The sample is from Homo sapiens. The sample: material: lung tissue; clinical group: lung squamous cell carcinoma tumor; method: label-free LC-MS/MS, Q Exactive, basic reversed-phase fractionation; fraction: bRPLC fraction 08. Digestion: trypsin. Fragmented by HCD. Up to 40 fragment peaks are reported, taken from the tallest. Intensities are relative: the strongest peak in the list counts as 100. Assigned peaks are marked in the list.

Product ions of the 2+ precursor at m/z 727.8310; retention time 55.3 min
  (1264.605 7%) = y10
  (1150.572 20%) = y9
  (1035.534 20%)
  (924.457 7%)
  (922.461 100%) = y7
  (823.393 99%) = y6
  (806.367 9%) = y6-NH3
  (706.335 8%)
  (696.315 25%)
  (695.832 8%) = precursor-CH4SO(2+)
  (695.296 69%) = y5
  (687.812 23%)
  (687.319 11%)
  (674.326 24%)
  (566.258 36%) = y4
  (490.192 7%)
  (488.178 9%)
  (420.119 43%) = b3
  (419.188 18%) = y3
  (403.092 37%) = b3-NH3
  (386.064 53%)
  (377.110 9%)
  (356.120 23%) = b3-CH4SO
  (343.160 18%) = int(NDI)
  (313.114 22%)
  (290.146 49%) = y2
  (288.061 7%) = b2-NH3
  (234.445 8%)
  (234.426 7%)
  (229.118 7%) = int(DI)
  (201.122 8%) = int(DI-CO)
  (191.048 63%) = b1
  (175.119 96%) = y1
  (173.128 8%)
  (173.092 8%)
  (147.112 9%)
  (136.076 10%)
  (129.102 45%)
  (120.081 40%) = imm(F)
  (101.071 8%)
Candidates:
#1 [Carbamyl]-M[Oxidation]NDIVKEFEDR (very strong, 99%)
Calculated monoisotopic mass: 1453.6507 Da; Error: -2.3 ppm; Cleavages seen: 10 of 10; Protein match: Arginine--tRNA ligase, cytoplasmic (RARS1, P54136); Species: Homo sapiens; Precursor neutral mass: 1453.647 Da; Residues the ladder does not order: none